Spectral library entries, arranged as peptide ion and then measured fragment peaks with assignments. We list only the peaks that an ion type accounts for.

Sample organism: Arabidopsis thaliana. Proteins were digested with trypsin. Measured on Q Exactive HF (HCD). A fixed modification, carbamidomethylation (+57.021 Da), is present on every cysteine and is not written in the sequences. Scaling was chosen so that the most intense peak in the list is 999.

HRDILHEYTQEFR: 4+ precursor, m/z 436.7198
136.076: 999 = imm(Y)
451.233: 766 = y3
110.071: 603 = imm(H)
120.081: 423 = imm(F)
322.189: 360 = y2
102.055: 323 = imm(E)
175.119: 199 = y1
635.362: 145 = b5
562.263: 140 = y4-NH3
579.287: 123 = y4
386.718: 115 = b6++
101.071: 109 = imm(Q)
680.337: 100 = y5
Confidence: 0.99